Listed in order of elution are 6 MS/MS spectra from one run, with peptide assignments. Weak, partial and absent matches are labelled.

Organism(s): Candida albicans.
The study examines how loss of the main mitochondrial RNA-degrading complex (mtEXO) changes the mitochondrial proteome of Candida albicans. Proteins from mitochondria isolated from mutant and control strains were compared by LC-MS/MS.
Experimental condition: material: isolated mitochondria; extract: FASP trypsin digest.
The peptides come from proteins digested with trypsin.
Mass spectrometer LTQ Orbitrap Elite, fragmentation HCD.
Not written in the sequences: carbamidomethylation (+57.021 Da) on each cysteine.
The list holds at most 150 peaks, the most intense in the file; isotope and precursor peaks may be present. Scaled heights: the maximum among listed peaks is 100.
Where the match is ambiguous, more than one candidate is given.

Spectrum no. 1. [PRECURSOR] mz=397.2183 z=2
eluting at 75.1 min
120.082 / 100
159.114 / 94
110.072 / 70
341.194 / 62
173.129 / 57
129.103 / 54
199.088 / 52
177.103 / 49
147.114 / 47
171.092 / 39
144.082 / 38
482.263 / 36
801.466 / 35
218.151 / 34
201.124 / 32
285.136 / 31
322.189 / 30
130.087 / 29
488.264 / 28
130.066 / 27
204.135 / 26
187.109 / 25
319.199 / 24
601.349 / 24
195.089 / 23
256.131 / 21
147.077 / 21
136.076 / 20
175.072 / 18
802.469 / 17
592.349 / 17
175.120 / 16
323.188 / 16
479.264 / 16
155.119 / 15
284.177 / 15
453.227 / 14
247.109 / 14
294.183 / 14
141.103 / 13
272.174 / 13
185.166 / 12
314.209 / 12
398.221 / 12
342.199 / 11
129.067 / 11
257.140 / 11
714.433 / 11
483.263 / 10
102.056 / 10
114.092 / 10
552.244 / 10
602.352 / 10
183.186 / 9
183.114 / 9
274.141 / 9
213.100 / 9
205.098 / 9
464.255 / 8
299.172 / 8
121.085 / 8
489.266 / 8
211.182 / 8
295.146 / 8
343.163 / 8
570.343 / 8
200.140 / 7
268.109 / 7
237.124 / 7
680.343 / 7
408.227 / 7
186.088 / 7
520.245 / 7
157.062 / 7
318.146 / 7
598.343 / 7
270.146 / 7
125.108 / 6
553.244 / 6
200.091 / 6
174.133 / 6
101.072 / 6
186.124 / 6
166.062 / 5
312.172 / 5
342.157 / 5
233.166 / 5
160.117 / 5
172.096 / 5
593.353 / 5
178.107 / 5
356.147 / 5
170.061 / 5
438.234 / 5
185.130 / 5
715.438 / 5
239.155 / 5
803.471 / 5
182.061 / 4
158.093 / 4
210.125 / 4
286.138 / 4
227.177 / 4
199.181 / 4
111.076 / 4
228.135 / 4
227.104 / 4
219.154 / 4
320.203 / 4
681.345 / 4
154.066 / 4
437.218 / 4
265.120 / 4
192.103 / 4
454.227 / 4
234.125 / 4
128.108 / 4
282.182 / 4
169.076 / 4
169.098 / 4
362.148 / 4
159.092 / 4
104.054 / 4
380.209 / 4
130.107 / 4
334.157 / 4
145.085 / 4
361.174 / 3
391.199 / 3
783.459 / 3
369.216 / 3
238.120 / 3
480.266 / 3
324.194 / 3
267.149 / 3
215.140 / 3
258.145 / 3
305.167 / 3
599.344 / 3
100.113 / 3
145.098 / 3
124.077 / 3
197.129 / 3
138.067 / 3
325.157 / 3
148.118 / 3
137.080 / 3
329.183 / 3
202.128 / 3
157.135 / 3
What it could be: {"ISGQNFK": "65%"}
Peak assignments: 147.114 (y1), 294.183 (y2), 408.227 (y3), 680.343 (y6), 201.124 (b2), 129.103 (y1-H2O), 130.087 (y1-NH3), 391.199 (y3-NH3), 183.114 (b2-H2O), 173.129 (a2), 101.072 (Q immonium), 120.082 (F immonium), 121.085 (F immonium M+1), 130.107 (y1-H2O M+1), 148.118 (y1 M+1), 174.133 (a2 M+1), 202.128 (b2 M+1), 681.345 (y6 M+1)

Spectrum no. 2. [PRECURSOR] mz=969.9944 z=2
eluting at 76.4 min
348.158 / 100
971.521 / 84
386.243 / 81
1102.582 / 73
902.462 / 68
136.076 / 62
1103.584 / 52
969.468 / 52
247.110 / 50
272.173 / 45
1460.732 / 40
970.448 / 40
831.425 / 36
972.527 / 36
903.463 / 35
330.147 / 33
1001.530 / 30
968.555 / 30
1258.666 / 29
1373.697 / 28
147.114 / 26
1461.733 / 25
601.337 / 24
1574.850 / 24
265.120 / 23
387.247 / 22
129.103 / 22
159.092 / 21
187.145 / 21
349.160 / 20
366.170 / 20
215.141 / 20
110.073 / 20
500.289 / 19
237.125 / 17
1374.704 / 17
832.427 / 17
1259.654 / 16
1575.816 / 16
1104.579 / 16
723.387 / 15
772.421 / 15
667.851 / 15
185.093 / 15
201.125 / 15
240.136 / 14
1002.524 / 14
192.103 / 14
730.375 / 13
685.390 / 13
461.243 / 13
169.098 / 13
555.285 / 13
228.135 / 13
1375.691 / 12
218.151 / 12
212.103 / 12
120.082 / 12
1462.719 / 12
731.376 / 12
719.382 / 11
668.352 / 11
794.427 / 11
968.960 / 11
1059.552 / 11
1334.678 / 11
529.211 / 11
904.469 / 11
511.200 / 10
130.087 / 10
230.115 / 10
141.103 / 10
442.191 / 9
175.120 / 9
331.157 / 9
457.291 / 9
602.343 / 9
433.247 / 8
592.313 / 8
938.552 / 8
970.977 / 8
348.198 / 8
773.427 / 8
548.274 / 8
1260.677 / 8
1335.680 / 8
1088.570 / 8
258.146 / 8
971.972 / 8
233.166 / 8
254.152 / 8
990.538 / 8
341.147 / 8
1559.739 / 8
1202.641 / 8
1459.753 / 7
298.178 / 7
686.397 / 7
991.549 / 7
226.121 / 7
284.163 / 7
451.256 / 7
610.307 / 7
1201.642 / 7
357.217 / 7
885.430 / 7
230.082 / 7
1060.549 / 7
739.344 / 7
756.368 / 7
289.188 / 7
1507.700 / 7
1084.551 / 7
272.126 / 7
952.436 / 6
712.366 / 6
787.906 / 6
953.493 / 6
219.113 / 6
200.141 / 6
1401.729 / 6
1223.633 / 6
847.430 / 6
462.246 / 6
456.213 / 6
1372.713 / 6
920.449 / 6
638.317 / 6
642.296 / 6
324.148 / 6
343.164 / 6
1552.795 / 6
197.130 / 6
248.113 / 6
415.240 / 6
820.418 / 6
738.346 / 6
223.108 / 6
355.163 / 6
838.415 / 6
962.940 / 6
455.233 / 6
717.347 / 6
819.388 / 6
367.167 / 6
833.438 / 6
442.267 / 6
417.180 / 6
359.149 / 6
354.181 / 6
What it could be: unidentified

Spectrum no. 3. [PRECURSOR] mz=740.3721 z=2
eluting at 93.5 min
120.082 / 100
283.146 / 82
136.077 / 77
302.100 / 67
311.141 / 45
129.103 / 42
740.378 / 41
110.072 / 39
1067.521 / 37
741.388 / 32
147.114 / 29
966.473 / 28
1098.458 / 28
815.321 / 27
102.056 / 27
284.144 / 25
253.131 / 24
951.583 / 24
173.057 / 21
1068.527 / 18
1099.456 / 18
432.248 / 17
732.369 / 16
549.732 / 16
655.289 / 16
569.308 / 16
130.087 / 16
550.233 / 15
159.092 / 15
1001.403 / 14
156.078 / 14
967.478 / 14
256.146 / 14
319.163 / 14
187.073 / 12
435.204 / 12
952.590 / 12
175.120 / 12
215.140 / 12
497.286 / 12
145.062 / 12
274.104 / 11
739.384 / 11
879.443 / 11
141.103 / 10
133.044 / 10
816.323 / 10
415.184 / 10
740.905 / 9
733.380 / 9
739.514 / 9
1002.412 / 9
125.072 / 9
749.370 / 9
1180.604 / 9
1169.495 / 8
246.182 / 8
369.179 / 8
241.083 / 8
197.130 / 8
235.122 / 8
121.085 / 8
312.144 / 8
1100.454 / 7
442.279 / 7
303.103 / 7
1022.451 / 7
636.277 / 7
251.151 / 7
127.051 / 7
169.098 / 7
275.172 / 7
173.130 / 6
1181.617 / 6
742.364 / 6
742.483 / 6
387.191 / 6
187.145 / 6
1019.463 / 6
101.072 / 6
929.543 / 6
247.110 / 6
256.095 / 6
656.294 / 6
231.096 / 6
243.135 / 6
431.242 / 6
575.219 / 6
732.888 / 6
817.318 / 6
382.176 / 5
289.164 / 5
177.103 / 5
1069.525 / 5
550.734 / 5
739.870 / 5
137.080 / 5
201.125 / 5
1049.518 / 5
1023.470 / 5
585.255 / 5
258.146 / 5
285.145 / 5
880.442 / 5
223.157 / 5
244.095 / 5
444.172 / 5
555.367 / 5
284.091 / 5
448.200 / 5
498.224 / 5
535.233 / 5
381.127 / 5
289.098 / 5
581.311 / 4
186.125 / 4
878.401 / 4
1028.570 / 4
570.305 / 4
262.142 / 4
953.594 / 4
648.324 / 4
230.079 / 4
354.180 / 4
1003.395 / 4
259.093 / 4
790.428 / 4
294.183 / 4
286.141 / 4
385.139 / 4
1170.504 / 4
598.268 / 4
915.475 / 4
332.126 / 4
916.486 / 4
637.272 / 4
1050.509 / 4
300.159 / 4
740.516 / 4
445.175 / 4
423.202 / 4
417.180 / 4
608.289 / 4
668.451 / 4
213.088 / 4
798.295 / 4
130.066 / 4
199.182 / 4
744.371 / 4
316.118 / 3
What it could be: unidentified

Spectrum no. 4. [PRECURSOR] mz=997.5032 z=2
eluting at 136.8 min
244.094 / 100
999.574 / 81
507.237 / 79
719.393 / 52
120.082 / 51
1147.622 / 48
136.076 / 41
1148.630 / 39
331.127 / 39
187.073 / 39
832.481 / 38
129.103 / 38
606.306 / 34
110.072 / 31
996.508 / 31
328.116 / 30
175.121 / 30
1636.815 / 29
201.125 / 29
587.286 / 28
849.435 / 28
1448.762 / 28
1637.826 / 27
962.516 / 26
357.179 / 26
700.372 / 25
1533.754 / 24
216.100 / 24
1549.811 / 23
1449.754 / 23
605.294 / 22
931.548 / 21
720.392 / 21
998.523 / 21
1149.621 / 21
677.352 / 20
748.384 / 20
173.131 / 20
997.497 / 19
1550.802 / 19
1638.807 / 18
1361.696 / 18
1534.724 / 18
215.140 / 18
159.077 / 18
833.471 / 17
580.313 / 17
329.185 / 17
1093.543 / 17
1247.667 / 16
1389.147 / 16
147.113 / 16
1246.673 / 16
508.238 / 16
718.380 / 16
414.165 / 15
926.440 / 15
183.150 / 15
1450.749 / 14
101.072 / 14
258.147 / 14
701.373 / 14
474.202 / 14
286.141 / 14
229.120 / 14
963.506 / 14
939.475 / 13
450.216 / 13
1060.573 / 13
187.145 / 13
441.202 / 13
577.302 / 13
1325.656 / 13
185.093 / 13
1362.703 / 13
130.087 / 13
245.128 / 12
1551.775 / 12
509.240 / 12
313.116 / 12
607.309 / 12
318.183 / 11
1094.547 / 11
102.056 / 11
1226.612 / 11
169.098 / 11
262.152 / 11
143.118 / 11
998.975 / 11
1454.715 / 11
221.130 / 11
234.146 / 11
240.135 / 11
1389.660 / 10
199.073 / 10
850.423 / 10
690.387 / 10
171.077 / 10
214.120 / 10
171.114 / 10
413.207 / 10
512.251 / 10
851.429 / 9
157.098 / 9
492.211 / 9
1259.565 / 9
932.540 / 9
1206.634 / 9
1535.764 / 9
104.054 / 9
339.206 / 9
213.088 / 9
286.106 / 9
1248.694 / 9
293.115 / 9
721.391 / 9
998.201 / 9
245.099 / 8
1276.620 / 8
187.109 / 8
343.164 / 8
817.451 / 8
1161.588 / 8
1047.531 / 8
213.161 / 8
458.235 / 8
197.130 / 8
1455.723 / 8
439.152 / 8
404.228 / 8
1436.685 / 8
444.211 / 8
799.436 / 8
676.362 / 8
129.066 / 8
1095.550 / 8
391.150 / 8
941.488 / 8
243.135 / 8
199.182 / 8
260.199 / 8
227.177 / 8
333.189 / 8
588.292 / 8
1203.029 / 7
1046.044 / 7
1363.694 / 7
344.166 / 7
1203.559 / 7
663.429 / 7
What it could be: unidentified
Some peaks fit a peptide that may have been co-isolated: LSLHEPYTVEGVEPDDLMLTACLAASR [z=3] - 175.121 (y1), 201.125 (b2), 262.152 (y2), 333.189 (y3), 404.228 (y4), 580.313 (b5), 1093.543 (y10), 1206.634 (y11), 1226.612 (b11), 1436.685 (y13), 1454.715 (b13), 1551.775 (b14)

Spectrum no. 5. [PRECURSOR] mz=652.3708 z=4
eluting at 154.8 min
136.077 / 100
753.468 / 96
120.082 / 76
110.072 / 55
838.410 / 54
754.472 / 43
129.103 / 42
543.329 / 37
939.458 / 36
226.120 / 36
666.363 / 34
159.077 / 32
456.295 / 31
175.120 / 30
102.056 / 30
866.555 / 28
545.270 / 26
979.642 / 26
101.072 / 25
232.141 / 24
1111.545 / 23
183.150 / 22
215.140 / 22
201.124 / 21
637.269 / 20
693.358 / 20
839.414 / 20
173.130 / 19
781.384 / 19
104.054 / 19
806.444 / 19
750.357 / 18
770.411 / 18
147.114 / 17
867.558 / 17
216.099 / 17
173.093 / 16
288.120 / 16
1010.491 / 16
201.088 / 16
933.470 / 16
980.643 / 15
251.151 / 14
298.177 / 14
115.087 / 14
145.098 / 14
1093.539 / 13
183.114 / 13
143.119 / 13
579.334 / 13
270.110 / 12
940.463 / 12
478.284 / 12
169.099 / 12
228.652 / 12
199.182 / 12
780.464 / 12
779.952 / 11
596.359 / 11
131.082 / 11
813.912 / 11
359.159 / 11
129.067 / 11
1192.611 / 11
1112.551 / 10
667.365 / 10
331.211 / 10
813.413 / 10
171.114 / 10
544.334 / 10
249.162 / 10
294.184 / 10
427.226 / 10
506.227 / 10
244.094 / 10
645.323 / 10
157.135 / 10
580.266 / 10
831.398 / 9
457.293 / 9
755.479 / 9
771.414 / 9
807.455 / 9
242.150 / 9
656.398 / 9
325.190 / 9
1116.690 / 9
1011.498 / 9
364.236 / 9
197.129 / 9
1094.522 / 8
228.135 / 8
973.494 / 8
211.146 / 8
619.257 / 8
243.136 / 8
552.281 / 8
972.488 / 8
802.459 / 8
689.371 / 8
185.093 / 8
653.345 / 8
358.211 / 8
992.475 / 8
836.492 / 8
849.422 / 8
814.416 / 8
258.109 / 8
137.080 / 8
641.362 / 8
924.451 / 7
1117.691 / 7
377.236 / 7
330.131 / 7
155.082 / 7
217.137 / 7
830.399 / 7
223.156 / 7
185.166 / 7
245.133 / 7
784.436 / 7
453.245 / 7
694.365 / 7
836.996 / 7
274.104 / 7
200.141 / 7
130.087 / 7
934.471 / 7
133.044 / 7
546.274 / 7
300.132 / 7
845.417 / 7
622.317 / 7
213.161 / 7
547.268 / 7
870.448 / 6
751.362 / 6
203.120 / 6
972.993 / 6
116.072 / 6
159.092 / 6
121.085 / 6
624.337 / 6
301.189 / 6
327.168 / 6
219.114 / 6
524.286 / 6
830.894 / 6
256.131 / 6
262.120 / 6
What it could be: unknown

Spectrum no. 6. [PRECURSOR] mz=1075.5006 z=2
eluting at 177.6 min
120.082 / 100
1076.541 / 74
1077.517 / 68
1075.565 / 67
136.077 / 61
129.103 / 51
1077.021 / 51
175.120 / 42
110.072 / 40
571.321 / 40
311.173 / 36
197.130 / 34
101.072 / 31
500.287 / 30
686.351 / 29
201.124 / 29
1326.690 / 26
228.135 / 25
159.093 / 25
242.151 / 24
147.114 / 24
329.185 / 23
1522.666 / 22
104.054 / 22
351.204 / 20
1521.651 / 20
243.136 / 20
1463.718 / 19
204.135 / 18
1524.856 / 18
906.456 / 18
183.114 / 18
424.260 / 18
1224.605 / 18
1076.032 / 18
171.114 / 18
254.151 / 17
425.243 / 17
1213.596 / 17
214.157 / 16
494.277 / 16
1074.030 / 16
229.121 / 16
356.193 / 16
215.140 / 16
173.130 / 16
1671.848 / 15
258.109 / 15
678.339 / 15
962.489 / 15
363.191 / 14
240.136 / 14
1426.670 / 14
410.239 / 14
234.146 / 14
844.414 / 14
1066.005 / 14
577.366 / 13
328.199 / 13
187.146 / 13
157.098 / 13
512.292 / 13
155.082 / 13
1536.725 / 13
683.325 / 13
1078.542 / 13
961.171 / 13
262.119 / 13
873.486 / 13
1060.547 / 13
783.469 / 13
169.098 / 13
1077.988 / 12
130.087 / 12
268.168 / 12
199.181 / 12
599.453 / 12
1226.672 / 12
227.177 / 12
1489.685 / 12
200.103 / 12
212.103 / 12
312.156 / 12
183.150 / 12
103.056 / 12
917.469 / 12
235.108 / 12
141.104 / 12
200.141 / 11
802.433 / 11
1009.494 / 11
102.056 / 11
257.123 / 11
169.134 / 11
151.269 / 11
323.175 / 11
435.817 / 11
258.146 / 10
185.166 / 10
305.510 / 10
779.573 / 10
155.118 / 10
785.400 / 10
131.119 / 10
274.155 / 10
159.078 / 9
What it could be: unidentified